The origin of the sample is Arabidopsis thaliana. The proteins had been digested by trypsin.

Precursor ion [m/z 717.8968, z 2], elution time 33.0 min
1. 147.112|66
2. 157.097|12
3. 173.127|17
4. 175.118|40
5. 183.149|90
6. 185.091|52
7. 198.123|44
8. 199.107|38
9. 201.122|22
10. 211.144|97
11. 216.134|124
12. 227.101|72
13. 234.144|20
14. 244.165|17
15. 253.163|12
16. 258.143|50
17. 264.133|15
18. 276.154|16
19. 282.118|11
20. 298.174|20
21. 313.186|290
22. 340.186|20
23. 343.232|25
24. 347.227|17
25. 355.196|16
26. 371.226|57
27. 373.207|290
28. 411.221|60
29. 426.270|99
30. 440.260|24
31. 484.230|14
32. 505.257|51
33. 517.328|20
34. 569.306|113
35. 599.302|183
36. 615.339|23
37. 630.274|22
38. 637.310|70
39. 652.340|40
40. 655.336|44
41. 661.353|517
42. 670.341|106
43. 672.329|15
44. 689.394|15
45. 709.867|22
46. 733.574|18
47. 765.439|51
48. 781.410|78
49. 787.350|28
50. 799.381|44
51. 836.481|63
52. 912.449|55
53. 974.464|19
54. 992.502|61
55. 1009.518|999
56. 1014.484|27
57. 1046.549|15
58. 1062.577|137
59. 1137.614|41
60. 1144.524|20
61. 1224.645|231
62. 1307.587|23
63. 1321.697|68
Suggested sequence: IPSKPLEAPEPEK
Estimated confidence: 0.99
Alternative assignments: none found
Modified residues: none | Elemental formula: C65H107N15O21 | Mass error: +1.7 ppm | Cleavages seen: 10 of 12 | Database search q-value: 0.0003 | Residues whose order the peaks leave open: P5-L6, P9-E10
Peak annotations:
y1	147.112
y2	276.154
y3	373.207
y5	599.302
y6	670.341
y7	799.381
y9	1009.518
y9++	505.257
y10	1137.614
y10++	569.306
y11	1224.645
y12	1321.697
y12++	661.353
b2	211.144
b3	298.174
b4	426.270
b8	836.481
b10	1062.577
y2-H2O	258.143
y3-H2O	355.196
a2	183.149
int. PS-CO	157.097
int. PS	185.091
int. SK-H2O	198.123
int. PE-CO	199.107
int. SK	216.134
int. PE	227.101
int. PSK	313.186
int. PLE	340.186
int. PLEA	411.221